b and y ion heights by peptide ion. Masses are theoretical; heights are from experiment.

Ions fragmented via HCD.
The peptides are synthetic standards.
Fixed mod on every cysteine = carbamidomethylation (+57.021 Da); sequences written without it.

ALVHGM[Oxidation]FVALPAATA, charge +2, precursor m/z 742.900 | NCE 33
<185.128, 27> "b2", <191.103, 34> "y2", <262.140, 12> "y3", <284.197, 19> "b3", <333.177, 19> "y4", <421.256, 14> "b4", <430.230, 59> "y5", <436.228, 11> "b8^2+", <471.747, 26> "b9^2+", <528.289, 22> "b10^2+",
<772.381, 22> "b7", <871.449, 31> "b8", <942.487, 100> "b9", <1055.571, 99> "b10", <1223.661, 13> "b12"

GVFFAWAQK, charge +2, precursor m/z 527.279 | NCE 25
<147.113, 11> "y1", <157.097, 39> "b2", <275.171, 7> "y2", <304.166, 39> "b3", <346.208, 17> "y3", <375.700, 3> "y6^2+", <449.235, 91> "y7^2+", <451.234, 5> "b4", <522.271, 7> "b5", <532.288, 37> "y4",
<603.325, 100> "y5", <708.350, 3> "b6", <750.393, 87> "y6", <779.388, 2> "b7", <897.462, 87> "y7", <907.446, 1> "b8"

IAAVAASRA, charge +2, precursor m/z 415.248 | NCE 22
<185.128, 50> "b2", <246.156, 1> "y2", <256.166, 42> "b3", <287.669, 3> "y6^2+", <323.188, 10> "y7^2+", <333.188, 8> "y3", <355.234, 19> "b4", <358.706, 2> "y8^2+", <370.724, 5> "b8^2+", <404.225, 31> "y4",
<426.271, 6> "b5", <475.262, 100> "y5", <497.308, 2> "b6", <574.331, 33> "y6", <645.368, 70> "y7", <716.405, 15> "y8"

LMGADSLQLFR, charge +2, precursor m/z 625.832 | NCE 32
<175.119, 6> "y1", <245.132, 15> "b2", <302.153, 13> "b3", <322.187, 7> "y2", <373.190, 1> "b4", <435.271, 7> "y3", <488.217, 1> "b5", <563.330, 12> "y4", <569.290, 3> "y10^2+", <676.414, 8> "y5",
<763.446, 21> "y6", <878.473, 24> "y7", <949.510, 9> "y8", <1006.532, 100> "y9", <1137.572, 12> "y10"

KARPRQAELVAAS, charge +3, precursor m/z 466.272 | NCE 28
<106.050, 17> "y1", <177.087, 9> "y2", <460.277, 23> "y5", <469.270, 2> "b8^2+", <525.812, 9> "b9^2+", <575.346, 34> "b10^2+", <610.865, 100> "b11^2+", <646.383, 75> "b12^2+"

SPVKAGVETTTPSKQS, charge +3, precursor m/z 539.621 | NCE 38
<106.050, 11> "y1", <185.092, 70> "b2", <234.108, 15> "y2", <273.648, 37> "y5^2+", <284.160, 17> "b3", <320.195, 2> "b7^2+", <324.172, 5> "y6^2+", <362.203, 28> "y3", <384.716, 8> "b8^2+", <412.255, 9> "b4",
<425.219, 1> "y8^2+", <435.240, 3> "b9^2+", <449.235, 20> "y4", <483.293, 11> "b5", <540.314, 11> "b6", <546.288, 100> "y5", <603.304, 3> "y12^2+", <639.382, 20> "b7", <647.336, 21> "y6", <748.384, 4> "y7",
<768.425, 20> "b8", <849.431, 4> "y8", <869.473, 5> "b9", <970.520, 2> "b10", <978.474, 5> "y9"

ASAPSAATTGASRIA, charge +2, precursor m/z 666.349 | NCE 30
<159.076, 4> "b2", <203.139, 2> "y2", <230.114, 4> "b3", <327.166, 13> "b4", <359.240, 1> "y3", <446.272, 5> "y4", <485.235, 3> "b6", <503.270, 1> "y11^2+", <517.309, 5> "y5", <551.796, 100> "y12^2+",
<556.273, 4> "b7", <574.331, 21> "y6", <587.315, 18> "y13^2+", <675.378, 23> "y7", <776.426, 40> "y8", <847.463, 32> "y9", <918.500, 16> "y10", <1005.532, 16> "y11", <1102.585, 26> "y12", <1173.622, 2> "y13"

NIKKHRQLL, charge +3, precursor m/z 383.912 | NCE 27
<132.102, 15> "y1", <333.706, 10> "y5^2+", <397.753, 15> "y6^2+", <461.801, 100> "y7^2+", <509.817, 10> "b8^2+", <518.343, 45> "y8^2+", <529.346, 16> "y4", <666.405, 55> "y5", <794.500, 21> "y6"

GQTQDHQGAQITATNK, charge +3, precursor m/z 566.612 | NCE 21
<186.087, 26> "b2", <267.648, 1> "y5^2+", <287.135, 6> "b3", <324.190, 3> "y6^2+", <362.203, 3> "y3", <388.219, 5> "y7^2+", <398.173, 3> "b7^2+", <423.738, 1> "y8^2+", <433.241, 7> "y4", <462.202, 7> "b9^2+",
<516.278, 3> "y10^2+", <526.231, 20> "b10^2+", <534.288, 29> "y5", <582.773, 12> "b11^2+", <584.807, 3> "y11^2+", <633.297, 4> "b12^2+", <642.321, 10> "y12^2+", <647.372, 20> "y6", <706.350, 17> "y13^2+", <756.874, 100> "y14^2+",
<775.431, 10> "y7", <903.489, 2> "y9", <923.397, 4> "b9", <1051.455, 3> "b10"

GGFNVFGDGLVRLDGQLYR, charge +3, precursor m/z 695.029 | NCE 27
<175.119, 1> "y1", <262.119, 8> "b3", <376.162, 6> "b4", <475.230, 8> "b5", <510.783, 2> "y8^2+", <560.317, 1> "y9^2+", <622.298, 2> "b6", <636.346, 5> "y5", <645.370, 13> "y11^2+", <702.883, 4> "y12^2+",
<731.394, 42> "y13^2+", <804.928, 100> "y14^2+", <854.462, 19> "y15^2+", <911.484, 15> "y16^2+"

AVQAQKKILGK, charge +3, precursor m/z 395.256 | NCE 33
<147.113, 53> "y1", <171.113, 34> "b2", <204.134, 100> "y2", <299.171, 8> "b3", <317.218, 55> "y3", <343.750, 3> "y6^2+", <407.779, 3> "y7^2+", <430.302, 32> "y4", <434.274, 14> "b8^2+", <443.298, 35> "y8^2+",
<507.327, 26> "y9^2+", <556.861, 12> "y10^2+", <558.397, 36> "y5", <686.492, 34> "y6", <814.551, 14> "y7", <867.541, 5> "b8", <885.588, 15> "y8"

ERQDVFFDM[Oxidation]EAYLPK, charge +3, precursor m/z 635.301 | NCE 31
<147.113, 14> "y1", <244.166, 100> "y2", <265.122, 3> "b4^2+", <286.151, 4> "b2", <314.656, 2> "b5^2+", <357.250, 22> "y3", <388.190, 2> "b6^2+", <414.210, 1> "b3", <434.218, 5> "y7^2+", <491.731, 2> "y8^2+",
<519.238, 3> "b8^2+", <520.313, 13> "y4", <529.237, 71> "b4", <565.265, 5> "y9^2+", <591.350, 20> "y5", <592.756, 3> "b9^2+", <628.305, 96> "b5", <638.800, 1> "y10^2+", <657.277, 4> "b10^2+", <692.796, 1> "b11^2+",
<720.393, 20> "y6", <775.373, 84> "b6", <867.428, 12> "y7", <922.442, 17> "b7", <982.455, 22> "y8", <1037.469, 17> "b8", <1129.523, 9> "y9", <1184.504, 2> "b9", <1384.584, 3> "b11"